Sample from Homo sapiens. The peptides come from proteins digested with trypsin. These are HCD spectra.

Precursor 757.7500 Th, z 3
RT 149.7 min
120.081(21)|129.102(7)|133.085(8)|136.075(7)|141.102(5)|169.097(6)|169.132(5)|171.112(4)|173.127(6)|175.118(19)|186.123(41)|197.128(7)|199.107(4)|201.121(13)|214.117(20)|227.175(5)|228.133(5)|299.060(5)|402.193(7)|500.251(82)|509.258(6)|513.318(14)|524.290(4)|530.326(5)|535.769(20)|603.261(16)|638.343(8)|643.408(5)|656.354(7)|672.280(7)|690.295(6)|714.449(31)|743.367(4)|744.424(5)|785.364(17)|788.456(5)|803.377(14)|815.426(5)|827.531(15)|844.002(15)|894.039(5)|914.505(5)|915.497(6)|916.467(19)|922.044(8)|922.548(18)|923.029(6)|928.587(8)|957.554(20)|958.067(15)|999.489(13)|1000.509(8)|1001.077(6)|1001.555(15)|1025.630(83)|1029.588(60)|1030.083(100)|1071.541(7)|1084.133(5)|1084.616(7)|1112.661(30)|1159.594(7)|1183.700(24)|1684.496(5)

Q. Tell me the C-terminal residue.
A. R = arginine.

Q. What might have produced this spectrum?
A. (+43.01)-HDHAVSLLTAASPTIALLLER
Posterior probability: 99%

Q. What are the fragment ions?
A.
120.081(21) ?|129.102(7) ?|133.085(8) ?|136.075(7) ?|141.102(5) ?|169.097(6) ?|169.132(5) ?|171.112(4) int(AV)|173.127(6) int(SL-CO)|175.118(19) y1|186.123(41) ?|197.128(7) ?|199.107(4) int(PT)|201.121(13) int(SL)|214.117(20) ?|227.175(5) int(LL)|228.133(5) ?|299.060(5) ?|402.193(7) b7++|500.251(82) b9-H2O++|509.258(6) b9++|513.318(14) y9++|524.290(4) ?|530.326(5) y4|535.769(20) b10-H2O++|603.261(16) b5|638.343(8) ?|643.408(5) y5|656.354(7) ?|672.280(7) b6-H2O|690.295(6) b6|714.449(31) y6|743.367(4) ?|744.424(5) ?|785.364(17) b7-H2O|788.456(5) ?|803.377(14) b7|815.426(5) ?|827.531(15) y7|844.002(15) ?|894.039(5) ?|914.505(5) ?|915.497(6) ?|916.467(19) b8|922.044(8) ?|922.548(18) ?|923.029(6) ?|928.587(8) y8|957.554(20) ?|958.067(15) ?|999.489(13) b9-H2O|1000.509(8) ?|1001.077(6) ?|1001.555(15) ?|1025.630(83) y9|1029.588(60) ?|1030.083(100) ?|1071.541(7) ?|1084.133(5) ?|1084.616(7) ?|1112.661(30) y10|1159.594(7) b11|1183.700(24) y11|1684.496(5) ?

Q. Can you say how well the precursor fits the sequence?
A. Theoretical m/z 757.7534; mass error -4.4 ppm.

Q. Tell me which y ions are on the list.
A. y1, y4, y5, y6, y7, y8, y9, y10 and y11.

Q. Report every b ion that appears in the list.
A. b5, b6, b7, b8, b9 and b11.